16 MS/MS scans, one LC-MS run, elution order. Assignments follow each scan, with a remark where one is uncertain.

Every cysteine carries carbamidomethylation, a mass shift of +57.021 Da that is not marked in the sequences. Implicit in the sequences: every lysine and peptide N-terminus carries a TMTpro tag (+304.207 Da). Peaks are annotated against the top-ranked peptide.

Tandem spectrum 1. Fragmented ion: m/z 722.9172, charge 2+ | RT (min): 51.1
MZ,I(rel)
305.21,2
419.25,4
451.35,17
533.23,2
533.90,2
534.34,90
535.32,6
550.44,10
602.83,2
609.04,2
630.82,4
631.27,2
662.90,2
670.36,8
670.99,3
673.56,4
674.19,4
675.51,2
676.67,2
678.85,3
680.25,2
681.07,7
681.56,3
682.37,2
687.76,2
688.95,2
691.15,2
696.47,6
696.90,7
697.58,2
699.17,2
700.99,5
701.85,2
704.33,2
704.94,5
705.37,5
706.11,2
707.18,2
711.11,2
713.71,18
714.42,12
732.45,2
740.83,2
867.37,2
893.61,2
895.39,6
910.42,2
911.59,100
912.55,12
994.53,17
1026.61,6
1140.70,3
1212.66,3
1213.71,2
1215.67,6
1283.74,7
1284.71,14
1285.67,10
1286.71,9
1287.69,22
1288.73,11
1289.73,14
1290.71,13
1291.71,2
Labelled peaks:
419.25,b1
451.35,y1
534.34,b2
535.32,b2 iso1
550.44,y2
631.27,b3
696.47,y3-NH3
732.45,b4
893.61,y5-H2O
895.39,b5
911.59,y5
912.55,y5 iso1
994.53,b6
1026.61,y6
Possible sequences:
- NDPTYVK [99%]
Modified residues: only the fixed ones
Chemical formula: C53[13C]14H107N11[15N]4O19
Explained intensity: 53%
Cleavage: one end was not made by the enzyme

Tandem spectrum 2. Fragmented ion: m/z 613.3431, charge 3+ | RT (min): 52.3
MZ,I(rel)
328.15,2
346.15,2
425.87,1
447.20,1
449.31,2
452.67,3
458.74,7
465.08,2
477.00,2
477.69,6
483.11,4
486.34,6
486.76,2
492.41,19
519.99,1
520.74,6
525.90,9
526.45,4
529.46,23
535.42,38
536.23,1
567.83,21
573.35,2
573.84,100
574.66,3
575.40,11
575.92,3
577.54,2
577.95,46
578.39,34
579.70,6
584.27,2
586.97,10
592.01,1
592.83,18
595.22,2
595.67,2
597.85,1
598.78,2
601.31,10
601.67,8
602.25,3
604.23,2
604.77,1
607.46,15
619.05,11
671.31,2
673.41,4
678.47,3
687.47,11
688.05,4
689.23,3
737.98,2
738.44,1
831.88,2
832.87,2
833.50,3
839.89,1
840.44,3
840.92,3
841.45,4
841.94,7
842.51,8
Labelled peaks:
465.08,y4
492.41,b8 3+
525.90,b4 2+
535.42,b9 3+
573.84,b10 3+
575.40,b5 2+
607.46,prec-H2O 3+
619.05,b6 2+
687.47,b7 2+
737.98,b8 2+
Possible sequences:
- LKAEVSHTEDT [85%]
- anything else [15%]
Modified residues: only the fixed ones
Chemical formula: C67[13C]14H134N16[15N]4O27
Explained intensity: 42%
Cleavage: one end was not made by the enzyme

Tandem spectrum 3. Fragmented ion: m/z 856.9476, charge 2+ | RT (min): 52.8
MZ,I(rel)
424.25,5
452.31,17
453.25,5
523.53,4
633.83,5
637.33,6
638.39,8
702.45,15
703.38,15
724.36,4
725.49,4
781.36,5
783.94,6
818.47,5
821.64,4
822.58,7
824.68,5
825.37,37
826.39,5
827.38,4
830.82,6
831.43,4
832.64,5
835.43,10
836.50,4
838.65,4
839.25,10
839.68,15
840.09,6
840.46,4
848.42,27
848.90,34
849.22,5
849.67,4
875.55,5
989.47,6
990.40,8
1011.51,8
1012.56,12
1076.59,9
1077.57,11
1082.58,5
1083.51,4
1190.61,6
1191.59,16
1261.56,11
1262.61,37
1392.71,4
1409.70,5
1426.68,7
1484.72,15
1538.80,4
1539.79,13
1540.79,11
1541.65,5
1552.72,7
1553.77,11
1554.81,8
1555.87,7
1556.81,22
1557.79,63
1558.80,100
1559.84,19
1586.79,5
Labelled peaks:
424.25,a1
452.31,b1
453.25,b1 iso1
523.53,b2
637.33,b3
702.45,y7
724.36,b4
781.36,b5
831.43,y8
848.90,prec-NH3 2+
989.47,y10
1011.51,b7
1076.59,y11
1082.58,b8
1190.61,y12
1261.56,y13
1538.80,b13
Possible sequences:
- FANSGTEANSAAIR [90%]
Modified residues: only the fixed ones
Chemical formula: C66[13C]7H118N20[15N]2O25
Explained intensity: 20%
Cleavage: one end was not made by the enzyme

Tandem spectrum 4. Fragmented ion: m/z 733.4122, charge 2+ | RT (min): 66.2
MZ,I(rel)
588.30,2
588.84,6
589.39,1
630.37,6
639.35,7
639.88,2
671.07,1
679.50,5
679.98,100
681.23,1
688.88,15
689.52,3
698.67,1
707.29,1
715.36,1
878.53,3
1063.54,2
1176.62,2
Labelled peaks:
688.88,b11 2+
878.53,b6
1063.54,b8
1176.62,b9
Possible sequences:
- QSGSTIGQITVA [90%]
Modified residues: only the fixed ones
Chemical formula: C56[13C]7H109N15[15N]2O22
Explained intensity: 14%
Cleavage: one end was not made by the enzyme

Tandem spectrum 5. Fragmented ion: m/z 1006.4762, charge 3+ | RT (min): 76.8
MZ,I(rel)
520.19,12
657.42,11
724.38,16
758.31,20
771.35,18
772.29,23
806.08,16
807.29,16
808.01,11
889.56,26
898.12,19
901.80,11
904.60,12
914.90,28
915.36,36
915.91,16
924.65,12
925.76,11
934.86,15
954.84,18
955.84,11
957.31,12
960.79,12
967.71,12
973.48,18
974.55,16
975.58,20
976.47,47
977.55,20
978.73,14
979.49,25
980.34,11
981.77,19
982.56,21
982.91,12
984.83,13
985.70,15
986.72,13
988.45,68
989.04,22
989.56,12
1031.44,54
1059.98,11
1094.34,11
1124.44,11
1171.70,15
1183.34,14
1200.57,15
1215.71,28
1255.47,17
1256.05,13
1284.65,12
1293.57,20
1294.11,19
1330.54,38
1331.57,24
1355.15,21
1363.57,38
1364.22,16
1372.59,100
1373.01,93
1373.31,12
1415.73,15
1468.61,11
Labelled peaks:
520.19,b3
889.56,b7
915.36,b16 2+
976.47,b8
977.55,b8 iso1
1031.44,y11
1200.57,b23 2+
1215.71,b11
1293.57,b24 2+
1330.54,b12
1331.57,b12 iso1
1363.57,b26-H2O 2+
1372.59,b26 2+
Possible sequences:
- SGAPNASSPAADPWNTGTPATSGWGTPGT [90%]
Modified residues: only the fixed ones
Chemical formula: C124[13C]7H194N34[15N]2O46
Explained intensity: 33%
Cleavage: one end was not made by the enzyme

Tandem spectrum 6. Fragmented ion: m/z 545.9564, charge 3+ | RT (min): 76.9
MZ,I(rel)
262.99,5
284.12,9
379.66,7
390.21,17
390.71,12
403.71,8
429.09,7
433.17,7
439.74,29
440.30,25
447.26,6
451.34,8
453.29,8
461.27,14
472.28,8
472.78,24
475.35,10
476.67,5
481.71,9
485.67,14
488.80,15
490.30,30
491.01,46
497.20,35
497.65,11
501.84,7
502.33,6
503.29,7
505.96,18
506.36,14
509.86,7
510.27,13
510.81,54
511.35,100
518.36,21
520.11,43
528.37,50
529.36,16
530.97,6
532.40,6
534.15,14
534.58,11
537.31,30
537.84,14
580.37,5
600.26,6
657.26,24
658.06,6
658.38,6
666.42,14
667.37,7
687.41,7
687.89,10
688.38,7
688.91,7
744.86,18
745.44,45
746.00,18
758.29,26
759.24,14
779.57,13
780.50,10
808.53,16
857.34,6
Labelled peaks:
262.99,y2
379.66,y7 2+
429.09,y8 2+
475.35,a2
485.67,y9 2+
490.30,b6 2+
503.29,b2
600.26,y5
657.26,y6
666.42,b3
667.37,b3 iso1
687.89,b10 2+
744.86,b11 2+
758.29,y7
759.24,y7 iso1
779.57,b4
857.34,y8
Possible sequences:
- VVYLVTGEHADE [90%]
Modified residues: only the fixed ones
Chemical formula: C67[13C]7H115N15[15N]2O24
Explained intensity: 20%
Cleavage: one end was not made by the enzyme

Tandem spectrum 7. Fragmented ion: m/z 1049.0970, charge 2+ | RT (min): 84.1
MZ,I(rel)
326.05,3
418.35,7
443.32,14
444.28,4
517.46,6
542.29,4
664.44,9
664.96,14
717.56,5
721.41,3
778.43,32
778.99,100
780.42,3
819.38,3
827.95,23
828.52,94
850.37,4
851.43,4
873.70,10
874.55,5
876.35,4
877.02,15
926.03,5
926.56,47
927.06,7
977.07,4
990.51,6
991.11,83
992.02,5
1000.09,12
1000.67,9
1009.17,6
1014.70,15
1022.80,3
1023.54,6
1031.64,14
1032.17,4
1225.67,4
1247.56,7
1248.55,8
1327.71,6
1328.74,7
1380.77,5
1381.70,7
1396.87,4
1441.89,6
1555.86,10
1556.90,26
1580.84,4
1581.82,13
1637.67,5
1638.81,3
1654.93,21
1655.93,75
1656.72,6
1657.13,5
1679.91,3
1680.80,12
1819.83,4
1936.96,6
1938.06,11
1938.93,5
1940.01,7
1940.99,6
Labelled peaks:
418.35,b1
443.32,y4
444.28,y4 iso1
517.46,b2
542.29,y5
664.44,b10 2+
717.56,b4
778.43,b12 2+
827.95,b13 2+
873.70,b5
874.55,b5 iso1
1327.71,b10
1380.77,y13
1555.86,b12
1580.84,y15
1654.93,b13
1679.91,y16
Possible sequences:
- LVTVRPGGQDIDVPVEV [99%]
Modified residues: only the fixed ones
Chemical formula: C87[13C]7H158N22[15N]2O29
Explained intensity: 19%
Cleavage: one end was not made by the enzyme

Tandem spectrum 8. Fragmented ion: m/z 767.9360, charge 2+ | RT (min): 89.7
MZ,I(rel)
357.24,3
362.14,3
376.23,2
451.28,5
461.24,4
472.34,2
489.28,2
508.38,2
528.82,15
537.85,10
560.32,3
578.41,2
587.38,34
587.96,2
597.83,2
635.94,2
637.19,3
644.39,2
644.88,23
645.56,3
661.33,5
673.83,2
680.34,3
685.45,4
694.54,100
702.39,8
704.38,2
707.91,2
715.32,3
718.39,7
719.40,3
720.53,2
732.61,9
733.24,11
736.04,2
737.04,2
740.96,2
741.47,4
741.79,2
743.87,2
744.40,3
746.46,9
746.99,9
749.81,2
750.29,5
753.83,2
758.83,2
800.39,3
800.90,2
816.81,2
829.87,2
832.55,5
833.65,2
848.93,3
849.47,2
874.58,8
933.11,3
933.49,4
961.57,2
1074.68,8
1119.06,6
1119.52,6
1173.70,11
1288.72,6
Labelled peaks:
362.14,y3
376.23,b1
461.24,y4
489.28,b2
560.32,b3
661.33,y6
704.38,b5
874.58,b7
961.57,b8
1074.68,b9
1173.70,b10
1288.72,b11
Possible sequences:
- ALASGGLSLVDVE [90%]
Modified residues: only the fixed ones
Chemical formula: C61[13C]7H116N14[15N]2O23
Explained intensity: 14%
Cleavage: one end was not made by the enzyme

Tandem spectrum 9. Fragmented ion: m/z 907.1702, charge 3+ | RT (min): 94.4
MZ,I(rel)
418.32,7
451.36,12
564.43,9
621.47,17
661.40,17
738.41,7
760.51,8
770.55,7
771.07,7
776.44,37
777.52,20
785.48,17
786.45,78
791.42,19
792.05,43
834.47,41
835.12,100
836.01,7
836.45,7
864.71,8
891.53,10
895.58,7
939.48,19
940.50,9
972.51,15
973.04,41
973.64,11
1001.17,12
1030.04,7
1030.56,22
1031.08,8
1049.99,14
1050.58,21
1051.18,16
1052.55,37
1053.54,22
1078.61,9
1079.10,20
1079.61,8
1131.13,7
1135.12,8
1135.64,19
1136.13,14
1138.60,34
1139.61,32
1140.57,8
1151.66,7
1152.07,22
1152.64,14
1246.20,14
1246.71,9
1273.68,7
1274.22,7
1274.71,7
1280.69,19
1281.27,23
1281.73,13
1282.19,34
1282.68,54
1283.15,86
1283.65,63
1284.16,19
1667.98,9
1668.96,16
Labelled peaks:
418.32,b1
661.40,b4
776.44,b5
777.52,b5 iso1
791.42,b9 2+
834.47,y12 2+
939.48,b6
940.50,b6 iso1
973.04,y14 2+
1030.04,y15 2+
1052.55,b7
1053.54,b7 iso1
1078.61,y16-H2O 2+
1138.60,y10
1152.07,y18 2+
1273.68,b18 2+
1667.98,y12
Possible sequences:
- IGADDYLPKPFAFSELTAR [90%]
Modified residues: only the fixed ones
Chemical formula: C114[13C]14H197N25[15N]4O35
Explained intensity: 27%
Cleavage: one end was not made by the enzyme

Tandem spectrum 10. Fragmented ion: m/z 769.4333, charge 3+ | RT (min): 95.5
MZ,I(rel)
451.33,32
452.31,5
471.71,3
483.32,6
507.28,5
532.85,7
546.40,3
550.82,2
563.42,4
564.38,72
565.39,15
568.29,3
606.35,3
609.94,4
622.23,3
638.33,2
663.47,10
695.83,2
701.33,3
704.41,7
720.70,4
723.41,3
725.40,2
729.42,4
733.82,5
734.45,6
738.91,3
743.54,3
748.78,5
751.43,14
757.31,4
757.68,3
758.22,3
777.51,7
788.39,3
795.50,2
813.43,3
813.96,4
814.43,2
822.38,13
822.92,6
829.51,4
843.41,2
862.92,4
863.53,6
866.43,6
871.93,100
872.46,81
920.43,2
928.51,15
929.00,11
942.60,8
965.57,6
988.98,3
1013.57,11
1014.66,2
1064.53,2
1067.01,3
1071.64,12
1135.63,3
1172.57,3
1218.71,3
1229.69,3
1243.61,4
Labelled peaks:
451.33,y1
546.40,y2-H2O
550.82,b7 2+
564.38,y2
663.47,y3
701.33,b10 2+
777.51,y4
822.38,b12 2+
829.51,b4
871.93,b13 2+ or y13 2+
928.51,b14 2+ or y14 2+
942.60,b5
1013.57,b6
1014.66,b6 iso1
1229.69,b8
Possible sequences:
- FLTYIASEDGQNVLK [99%]
Modified residues: only the fixed ones
Chemical formula: C93[13C]14H170N20[15N]4O31
Explained intensity: 49%
Cleavage: one end was not made by the enzyme

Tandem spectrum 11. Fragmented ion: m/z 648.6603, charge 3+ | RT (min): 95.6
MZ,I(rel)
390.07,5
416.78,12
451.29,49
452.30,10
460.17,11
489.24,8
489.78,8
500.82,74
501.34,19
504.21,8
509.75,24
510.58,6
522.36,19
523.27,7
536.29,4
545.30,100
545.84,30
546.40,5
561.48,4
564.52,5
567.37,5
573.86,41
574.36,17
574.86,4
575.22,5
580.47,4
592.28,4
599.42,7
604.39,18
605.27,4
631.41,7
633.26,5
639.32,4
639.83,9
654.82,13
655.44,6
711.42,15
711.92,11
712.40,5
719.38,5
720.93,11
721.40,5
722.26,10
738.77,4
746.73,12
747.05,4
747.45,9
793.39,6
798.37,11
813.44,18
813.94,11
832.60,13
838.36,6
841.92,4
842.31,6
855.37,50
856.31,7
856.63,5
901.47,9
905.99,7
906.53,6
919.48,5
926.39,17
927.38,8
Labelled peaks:
504.21,y5
545.30,b8 2+
573.86,b9 2+
604.39,b3
605.27,b3 iso1
633.26,y6-H2O
711.92,b11-H2O 2+
719.38,b4
720.93,b11 2+
798.37,y7
813.44,b13 2+
832.60,b5
841.92,b14 2+
855.37,y8
856.31,y8 iso1
901.47,b6-H2O
905.99,b15 2+
919.48,b6
926.39,y9
927.38,y9 iso1
Possible sequences:
- AVEDISVAGFFNAGQD [90%]
Modified residues: only the fixed ones
Chemical formula: C80[13C]7H131N19[15N]2O29
Explained intensity: 42%
Cleavage: one end was not made by the enzyme

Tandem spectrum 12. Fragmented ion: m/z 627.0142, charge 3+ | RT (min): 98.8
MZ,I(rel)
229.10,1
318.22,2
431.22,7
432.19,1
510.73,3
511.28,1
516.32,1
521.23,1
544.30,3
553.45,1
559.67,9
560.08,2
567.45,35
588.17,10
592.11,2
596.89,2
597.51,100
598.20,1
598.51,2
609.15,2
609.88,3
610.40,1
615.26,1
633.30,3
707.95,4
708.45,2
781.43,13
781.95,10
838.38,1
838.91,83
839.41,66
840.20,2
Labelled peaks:
318.22,y3
510.73,b7 2+
567.45,b8 2+
633.30,y6
707.95,b11 2+
781.43,b12 2+
838.91,b13 2+
Possible sequences:
- AGTSYVHLLPAFDIA [90%]
Modified residues: only the fixed ones
Chemical formula: C82[13C]7H136N18[15N]2O24
Explained intensity: 38%
Cleavage: one end was not made by the enzyme

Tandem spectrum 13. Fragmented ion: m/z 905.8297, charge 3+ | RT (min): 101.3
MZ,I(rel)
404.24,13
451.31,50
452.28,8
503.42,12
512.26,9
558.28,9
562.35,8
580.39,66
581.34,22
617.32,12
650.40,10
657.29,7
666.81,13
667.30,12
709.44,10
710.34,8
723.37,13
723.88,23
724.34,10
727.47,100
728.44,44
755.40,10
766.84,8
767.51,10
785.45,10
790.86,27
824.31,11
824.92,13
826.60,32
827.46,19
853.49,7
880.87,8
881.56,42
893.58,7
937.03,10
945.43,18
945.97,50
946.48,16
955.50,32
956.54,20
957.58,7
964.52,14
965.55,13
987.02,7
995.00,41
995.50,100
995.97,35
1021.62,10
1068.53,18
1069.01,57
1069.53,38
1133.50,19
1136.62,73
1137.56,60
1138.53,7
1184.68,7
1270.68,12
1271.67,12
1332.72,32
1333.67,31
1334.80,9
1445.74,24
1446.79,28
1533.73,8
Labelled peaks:
404.24,b1
451.31,y1
452.28,y1 iso1
503.42,b2
562.35,y2-H2O
580.39,y2
581.34,y2 iso1
617.32,b9 2+
650.40,b3
666.81,b10 2+
709.44,y3-H2O
723.88,b11 2+
727.47,y3
728.44,y3 iso1
766.84,b12 2+
790.86,y11 2+
824.92,b13 2+
826.60,y4
827.46,y4 iso1
880.87,b14 2+
893.58,b5
945.97,b15 2+
955.50,y5
956.54,y5 iso1
964.52,b6
995.50,b16 2+
1021.62,b7
1069.01,b17 2+
1133.50,b18 2+
1136.62,b8
1137.56,b8 iso1
1270.68,y8
1271.67,y8 iso1
1332.72,b10
1333.67,b10 iso1
1445.74,b11
Possible sequences:
- VVFDQAGDPVLSDIEVFEK [99%]
Modified residues: only the fixed ones
Chemical formula: C112[13C]14H197N23[15N]4O38
Explained intensity: 71%
Cleavage: one end was not made by the enzyme

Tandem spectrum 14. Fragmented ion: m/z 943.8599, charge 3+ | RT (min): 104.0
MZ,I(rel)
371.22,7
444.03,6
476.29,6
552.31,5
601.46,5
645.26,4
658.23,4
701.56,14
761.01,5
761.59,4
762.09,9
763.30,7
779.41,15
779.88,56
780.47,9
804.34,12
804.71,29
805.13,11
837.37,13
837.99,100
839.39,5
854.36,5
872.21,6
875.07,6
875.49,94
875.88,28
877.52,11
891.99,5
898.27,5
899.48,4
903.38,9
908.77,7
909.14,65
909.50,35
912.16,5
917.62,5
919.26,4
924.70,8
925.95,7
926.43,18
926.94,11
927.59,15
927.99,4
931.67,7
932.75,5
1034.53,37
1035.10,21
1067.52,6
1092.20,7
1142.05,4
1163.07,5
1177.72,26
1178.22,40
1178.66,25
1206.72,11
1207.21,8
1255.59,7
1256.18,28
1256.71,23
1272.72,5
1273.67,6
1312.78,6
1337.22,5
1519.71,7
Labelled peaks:
476.29,y5
701.56,b10 2+
779.88,b11 2+
877.52,b13 2+ or a5
926.94,b14 2+
1034.53,b16 2+
1142.05,b18 2+
1177.72,b19 2+
1256.18,b21 2+
1272.72,y13
Possible sequences:
- WLETAGINVLRPVVDVDTAGVITS [65%]
- anything else [35%]

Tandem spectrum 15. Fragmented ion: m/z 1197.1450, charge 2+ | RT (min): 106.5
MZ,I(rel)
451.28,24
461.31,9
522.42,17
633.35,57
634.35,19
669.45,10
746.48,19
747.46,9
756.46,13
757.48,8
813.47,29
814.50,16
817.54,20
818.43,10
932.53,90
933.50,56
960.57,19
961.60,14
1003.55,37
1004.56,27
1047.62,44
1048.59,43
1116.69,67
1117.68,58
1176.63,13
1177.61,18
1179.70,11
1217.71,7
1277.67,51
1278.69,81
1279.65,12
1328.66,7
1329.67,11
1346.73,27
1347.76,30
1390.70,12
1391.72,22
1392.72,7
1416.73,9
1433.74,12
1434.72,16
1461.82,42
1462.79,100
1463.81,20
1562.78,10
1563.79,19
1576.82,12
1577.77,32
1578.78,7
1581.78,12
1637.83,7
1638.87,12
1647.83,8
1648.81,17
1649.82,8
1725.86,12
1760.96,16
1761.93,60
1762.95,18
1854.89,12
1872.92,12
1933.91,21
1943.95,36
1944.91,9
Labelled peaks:
451.28,y1
461.31,b2
522.42,y2
633.35,b4
634.35,b4 iso1
669.45,y3
746.48,b5
747.46,b5 iso1
756.46,y4
757.48,y4 iso1
813.47,y5
814.50,y5 iso1
817.54,b6
818.43,b6 iso1
932.53,b7
933.50,b7 iso1
960.57,y6
961.60,y6 iso1
1003.55,b8
1004.56,b8 iso1
1047.62,y7
1116.69,b9
1117.68,b9 iso1
1176.63,y8
1217.71,b10
1277.67,y9
1328.66,b11-H2O
1346.73,b11
1390.70,y10
1433.74,b12
1461.82,y11
1562.78,b13-H2O
1576.82,y12
1637.83,b14
1647.83,y13
1760.96,y14
Possible sequences:
- GVGDLADAITESFGSFAK [99%]
Modified residues: only the fixed ones
Chemical formula: C95[13C]14H171N21[15N]4O34
Explained intensity: 57%
Cleavage: one end was not made by the enzyme

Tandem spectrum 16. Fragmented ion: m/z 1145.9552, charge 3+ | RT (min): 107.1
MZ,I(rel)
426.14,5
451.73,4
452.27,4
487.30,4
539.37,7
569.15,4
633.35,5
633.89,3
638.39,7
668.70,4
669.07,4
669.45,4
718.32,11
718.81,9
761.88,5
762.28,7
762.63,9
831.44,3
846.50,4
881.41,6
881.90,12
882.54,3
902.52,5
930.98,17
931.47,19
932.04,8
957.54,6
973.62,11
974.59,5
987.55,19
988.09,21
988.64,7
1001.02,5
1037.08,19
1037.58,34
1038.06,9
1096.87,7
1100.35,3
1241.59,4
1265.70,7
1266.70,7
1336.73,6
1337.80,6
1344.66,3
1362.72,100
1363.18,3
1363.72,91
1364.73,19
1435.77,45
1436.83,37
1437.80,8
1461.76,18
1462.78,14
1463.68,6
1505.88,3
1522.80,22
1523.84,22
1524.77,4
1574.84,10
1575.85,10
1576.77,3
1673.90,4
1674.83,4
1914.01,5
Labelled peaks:
718.32,b11 2+
831.44,b5
881.90,b15 2+
902.52,b6
931.47,b16 2+
957.54,y17 2+
973.62,b7
974.59,b7 iso1
987.55,b17 2+
1001.02,y18 2+
1037.58,b18 2+
1265.70,b9
1266.70,y10
1336.73,b10
1337.80,b10 iso1
1363.72,y11
1364.73,y11 iso1
1435.77,b11
1436.83,b11 iso1
1462.78,y12
1463.68,y12 iso1
1522.80,b12
1523.84,b12 iso1
1575.85,y13
1576.77,y13 iso1
1914.01,y17
Possible sequences:
- VDALQAAYEAVSPAAVLVPSSAEGKEIAA [90%]
Modified residues: only the fixed ones
Chemical formula: C141[13C]14H253N33[15N]4O49
Explained intensity: 55%
Cleavage: one end was not made by the enzyme

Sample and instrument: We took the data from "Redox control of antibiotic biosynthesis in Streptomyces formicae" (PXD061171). The material is from Streptomyces formicae. Conditions of this sample: material: whole-cell biomass; medium: SFM agar; time: 5 days growth. Enzyme used for proteolysis: trypsin. Spectra were recorded on Orbitrap Eclipse using CID fragmentation. Fragment tolerance: 0.5 m/z.